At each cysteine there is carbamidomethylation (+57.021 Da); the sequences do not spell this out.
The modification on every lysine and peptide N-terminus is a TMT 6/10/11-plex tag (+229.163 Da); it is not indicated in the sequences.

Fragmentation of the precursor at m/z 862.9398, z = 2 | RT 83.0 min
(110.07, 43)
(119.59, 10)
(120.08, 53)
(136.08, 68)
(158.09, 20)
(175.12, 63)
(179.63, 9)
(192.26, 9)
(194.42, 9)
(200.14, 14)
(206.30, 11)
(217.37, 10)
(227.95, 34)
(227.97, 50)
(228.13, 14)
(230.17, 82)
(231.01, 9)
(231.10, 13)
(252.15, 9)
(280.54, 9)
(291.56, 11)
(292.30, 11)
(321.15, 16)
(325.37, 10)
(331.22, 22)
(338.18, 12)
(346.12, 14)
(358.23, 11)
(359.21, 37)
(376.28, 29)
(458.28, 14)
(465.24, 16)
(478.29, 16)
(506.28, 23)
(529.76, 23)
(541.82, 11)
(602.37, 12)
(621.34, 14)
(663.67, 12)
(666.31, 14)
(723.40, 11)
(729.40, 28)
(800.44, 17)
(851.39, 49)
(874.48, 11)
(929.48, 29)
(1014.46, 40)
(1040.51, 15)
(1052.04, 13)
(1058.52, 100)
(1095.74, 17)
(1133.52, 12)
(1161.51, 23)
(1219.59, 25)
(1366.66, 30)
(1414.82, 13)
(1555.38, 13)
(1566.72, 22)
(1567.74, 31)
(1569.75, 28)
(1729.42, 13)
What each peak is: 120.08 [immonium F] | 136.08 [immonium Y] | 158.09 [y1-NH3] | 175.12 [y1] | 230.17 [tag ion] | 321.15 [y2-NH3] | 331.22 [a1] | 338.18 [y2] | 346.12 [int CGQ] | 359.21 [b1] | 478.29 [a2] | 506.28 [b2] | 666.31 [b3] | 851.39 [b5] | 874.48 [y6] | 1014.46 [b6] | 1133.52 [a7] | 1161.51 [b7] | 1219.59 [y9] | 1366.66 [y10]
Potential peptides:
- EFCGQYFLIYR [99%]
Precursor error: +3.2 ppm; Share of listed intensity explained: 45%; Bonds covered: 8 of 10; Source protein: RNA helicase (cg3225, Q9VR29)

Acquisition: Species of origin: Drosophila melanogaster. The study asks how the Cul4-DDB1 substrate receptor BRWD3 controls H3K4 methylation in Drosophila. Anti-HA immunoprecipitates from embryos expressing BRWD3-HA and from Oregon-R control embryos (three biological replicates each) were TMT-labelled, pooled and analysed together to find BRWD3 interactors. Sample conditions: material: embryos; time: 18-24 h after egg laying; extract: anti-HA immunoprecipitation; mixed conditions: BRWD3-HA IP and Oregon-R control IP, 3 replicates each. The digestion used trypsin. Acquisition details: instrument Orbitrap Fusion, fragmentation HCD.